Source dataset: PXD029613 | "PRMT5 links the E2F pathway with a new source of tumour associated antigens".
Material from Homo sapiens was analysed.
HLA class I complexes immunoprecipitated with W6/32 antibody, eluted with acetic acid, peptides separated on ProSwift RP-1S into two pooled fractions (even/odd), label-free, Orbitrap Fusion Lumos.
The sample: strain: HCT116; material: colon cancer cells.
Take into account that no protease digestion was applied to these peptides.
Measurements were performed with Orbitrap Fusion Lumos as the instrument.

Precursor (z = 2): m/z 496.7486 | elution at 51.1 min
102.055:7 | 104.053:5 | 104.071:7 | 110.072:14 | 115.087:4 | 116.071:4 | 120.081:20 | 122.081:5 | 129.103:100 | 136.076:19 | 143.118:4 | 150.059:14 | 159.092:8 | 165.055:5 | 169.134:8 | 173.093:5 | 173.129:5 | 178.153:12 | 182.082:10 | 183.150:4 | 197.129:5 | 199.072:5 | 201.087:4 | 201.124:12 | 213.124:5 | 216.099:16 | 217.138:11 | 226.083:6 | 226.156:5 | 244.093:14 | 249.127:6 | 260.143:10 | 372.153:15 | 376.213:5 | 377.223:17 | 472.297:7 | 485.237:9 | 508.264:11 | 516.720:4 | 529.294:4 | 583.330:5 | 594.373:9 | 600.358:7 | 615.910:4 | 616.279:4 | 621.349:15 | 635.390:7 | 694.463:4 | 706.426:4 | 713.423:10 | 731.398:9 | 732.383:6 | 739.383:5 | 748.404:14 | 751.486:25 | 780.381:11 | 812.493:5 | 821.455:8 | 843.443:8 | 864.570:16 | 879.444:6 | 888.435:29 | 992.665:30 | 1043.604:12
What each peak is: 150.059 (y1+ +M); 249.127 (y2+ +V); 377.223 (y3+ +K); 508.264 (y4+ +M); 621.349 (y5+ +L); 244.093 (b2+ +NE); 372.153 (b3+ +Q); 485.237 (b4+ +L); 616.279 (b5+ +M); 843.443 (b7+ +KV); 732.383 (y6-NH3+); 226.083 (b2-H2O+); 216.099 (a2+); 472.297 (int. LMKV); 102.055 (immonium E); 104.053 (immonium M)
Leading candidate: NEQLMKVM
Assignment confidence: 99%
Close rivals: none close
Modified residues: none; Calculated mass: 991.4831 Da; Explained intensity: 24%; Bonds covered: 6 of 7; From protein: Centromere protein F (CENPF, P49454); Location: 1153-1160; Species: Homo sapiens